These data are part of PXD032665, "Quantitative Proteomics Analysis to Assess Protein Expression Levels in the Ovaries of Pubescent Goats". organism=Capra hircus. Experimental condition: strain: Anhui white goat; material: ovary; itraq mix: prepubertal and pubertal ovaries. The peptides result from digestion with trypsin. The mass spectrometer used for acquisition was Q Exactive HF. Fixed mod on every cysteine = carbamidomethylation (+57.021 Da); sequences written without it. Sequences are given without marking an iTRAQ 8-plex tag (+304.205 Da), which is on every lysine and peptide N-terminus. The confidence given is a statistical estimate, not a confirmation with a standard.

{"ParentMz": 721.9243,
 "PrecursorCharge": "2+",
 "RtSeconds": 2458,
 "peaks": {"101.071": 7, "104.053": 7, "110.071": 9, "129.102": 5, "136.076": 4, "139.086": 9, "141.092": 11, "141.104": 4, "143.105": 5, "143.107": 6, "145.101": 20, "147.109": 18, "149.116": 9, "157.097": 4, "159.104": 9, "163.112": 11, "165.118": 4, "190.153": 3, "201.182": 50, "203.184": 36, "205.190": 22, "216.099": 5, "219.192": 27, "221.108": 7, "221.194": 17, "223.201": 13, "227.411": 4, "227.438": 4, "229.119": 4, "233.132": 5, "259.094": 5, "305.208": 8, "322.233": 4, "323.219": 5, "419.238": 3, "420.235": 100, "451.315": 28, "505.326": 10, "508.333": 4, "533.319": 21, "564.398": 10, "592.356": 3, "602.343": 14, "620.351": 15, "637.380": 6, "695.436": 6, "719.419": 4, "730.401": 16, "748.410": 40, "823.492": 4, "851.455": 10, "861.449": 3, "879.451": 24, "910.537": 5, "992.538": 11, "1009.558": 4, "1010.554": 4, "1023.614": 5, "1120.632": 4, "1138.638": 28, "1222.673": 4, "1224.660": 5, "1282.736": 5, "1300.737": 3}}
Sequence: DLSQMLK [fair]; alternatively DLSQMIK [speculative]
Interpreted peaks (top candidate): 451.315 = y1; 564.398 = y2; 695.436 = y3; 823.492 = y4; 910.537 = y5; 1023.614 = y6; 420.235 = b1; 533.319 = b2; 620.351 = b3; 748.410 = b4; 879.451 = b5; 992.538 = b6; 602.343 = b3-H2O; 730.401 = b4-H2O; 861.449 = b5-H2O; 505.326 = a2; 592.356 = a3; 851.455 = a5; 101.071 = imm(Q); 104.053 = imm(M); 305.208 = tag ion